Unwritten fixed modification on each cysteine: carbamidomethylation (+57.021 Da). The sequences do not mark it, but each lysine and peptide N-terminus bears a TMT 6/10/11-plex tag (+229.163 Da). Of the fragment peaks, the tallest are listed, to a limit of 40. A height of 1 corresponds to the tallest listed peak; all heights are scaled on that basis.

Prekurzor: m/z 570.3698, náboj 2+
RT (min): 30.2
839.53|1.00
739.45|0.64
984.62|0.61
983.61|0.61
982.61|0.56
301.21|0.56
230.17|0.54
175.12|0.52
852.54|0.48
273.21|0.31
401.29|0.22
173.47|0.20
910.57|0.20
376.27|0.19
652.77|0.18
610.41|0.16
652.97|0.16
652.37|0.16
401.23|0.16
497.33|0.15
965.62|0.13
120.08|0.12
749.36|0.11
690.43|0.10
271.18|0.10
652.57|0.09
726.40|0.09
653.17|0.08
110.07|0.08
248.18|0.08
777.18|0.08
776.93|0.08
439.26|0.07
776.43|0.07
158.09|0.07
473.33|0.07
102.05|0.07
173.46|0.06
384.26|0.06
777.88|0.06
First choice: APVLELLR, 0.99
Modifications: only the fixed ones
Chemical formula: C50[13C]4H95N12[15N]O13
Calculated monoisotopic mass: 1138.7277 Da
Cleavages seen: 6 of 7
Taxon: Chaetomium thermophilum
Observed mass: 1138.725 Da
Fragment annotation:
y1 175.12
y3 401.29
y7 839.53
b1 301.21
b3 497.33
b4 610.41
b5 739.45
b6 852.54
b7 965.62
y1-NH3 158.09
y2-NH3 271.18
y3-NH3 384.26
a1 273.21
int PVLE 439.26
imm E 102.05
cleaved tag 230.17

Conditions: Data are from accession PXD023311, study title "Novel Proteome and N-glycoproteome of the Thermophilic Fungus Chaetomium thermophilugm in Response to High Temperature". The sample under study is from Thermochaetoides thermophila. Sample details: strain: CGMCC 3.17990; material: mycelium; medium: CCM medium; time: 3 days growth; temperature: 30, 50 and 55 °C mixed in one TMT set; fraction: 5. The sample was digested using trypsin. Which instrument and fragmentation? Q Exactive Plus and HCD.